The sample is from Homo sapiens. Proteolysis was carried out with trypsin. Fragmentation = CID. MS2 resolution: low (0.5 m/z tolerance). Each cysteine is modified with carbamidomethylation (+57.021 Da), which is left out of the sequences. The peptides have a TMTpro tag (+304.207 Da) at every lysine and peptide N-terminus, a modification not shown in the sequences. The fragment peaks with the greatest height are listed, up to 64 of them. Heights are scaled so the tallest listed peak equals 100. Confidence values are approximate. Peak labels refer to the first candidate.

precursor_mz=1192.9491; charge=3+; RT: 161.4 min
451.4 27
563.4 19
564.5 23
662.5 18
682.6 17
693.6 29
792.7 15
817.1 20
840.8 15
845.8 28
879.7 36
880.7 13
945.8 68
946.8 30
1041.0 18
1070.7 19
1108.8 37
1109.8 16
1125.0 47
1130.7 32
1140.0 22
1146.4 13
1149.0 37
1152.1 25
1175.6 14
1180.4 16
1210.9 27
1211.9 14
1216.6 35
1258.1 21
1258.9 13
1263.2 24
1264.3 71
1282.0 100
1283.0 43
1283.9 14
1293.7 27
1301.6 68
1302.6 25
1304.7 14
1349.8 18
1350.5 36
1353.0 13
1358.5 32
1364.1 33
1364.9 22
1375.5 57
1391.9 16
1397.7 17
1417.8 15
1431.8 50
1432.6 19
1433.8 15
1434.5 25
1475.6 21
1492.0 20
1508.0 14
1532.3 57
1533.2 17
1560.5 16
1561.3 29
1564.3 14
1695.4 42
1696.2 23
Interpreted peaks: y1 +K (451.4) | y2 +L (564.5) | y3 +E (693.6) | y4 +V (792.7) | y5 +S (879.7) | y11 (1508.0) | y18++ (1149.0) | b9 (1282.0) | b13 (1696.2) | b20++ (1258.1) | b22++ +AL (1349.8) | y18-H2O++ or b7 (1140.0) | b8 or y20-H2O++ (1210.9) | y5 iso1 (880.7) | b9 iso1 (1283.0)
Candidate peptides:
1. LPYFNAEAAPTESDQMSEVEALSVELK, probability 90%
Mods: only the fixed ones; Mass error: +1.5 ppm; Explained intensity: 25%; Backbone bonds with an ion: 9 of 26; Species: Homo sapiens; Observed mass: 3575.825 Da